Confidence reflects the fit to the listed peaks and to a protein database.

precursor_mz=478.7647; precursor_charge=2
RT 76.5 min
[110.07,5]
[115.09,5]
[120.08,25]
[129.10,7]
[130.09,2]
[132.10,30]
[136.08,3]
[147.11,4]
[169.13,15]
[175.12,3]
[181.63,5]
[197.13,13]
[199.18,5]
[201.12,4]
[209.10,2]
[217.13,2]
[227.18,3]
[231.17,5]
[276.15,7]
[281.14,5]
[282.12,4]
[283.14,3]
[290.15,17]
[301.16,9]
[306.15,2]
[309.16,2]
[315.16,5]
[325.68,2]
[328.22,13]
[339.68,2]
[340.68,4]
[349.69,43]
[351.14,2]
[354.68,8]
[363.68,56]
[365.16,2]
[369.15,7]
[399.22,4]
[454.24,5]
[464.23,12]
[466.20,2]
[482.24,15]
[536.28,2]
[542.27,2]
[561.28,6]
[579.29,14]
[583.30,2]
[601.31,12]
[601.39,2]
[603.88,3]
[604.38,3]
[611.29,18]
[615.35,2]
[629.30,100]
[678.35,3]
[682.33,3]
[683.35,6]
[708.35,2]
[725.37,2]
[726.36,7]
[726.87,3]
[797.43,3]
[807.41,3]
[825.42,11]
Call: LLTSFYGR (0.80)
Peak identities: y1 at 175.12, y4 at 542.27, y5 at 629.30, y5(2+) at 315.16, b2 at 227.18, b3 at 328.22, y5-H2O at 611.29, y5-H2O(2+) at 306.15, y7-H2O at 825.42, a2 at 199.18, imm F at 120.08, imm Y at 136.08

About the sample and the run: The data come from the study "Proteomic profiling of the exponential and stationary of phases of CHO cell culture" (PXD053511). The material is from Cricetulus griseus. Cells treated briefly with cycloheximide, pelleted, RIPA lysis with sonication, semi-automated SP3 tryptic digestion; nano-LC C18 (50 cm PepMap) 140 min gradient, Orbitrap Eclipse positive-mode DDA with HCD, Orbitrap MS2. The sample: strain: CHO-K1GS (non-antibody producing); material: cell pellet; medium: CD FortiCHO with 4 mM L-glutamine; treatment: cycloheximide before harvest; dose: 100 µg/ml for 5 min; time: 96 h (exponential phase). The protease used was trypsin. The spectra come from Orbitrap Eclipse, and fragmentation was by HCD.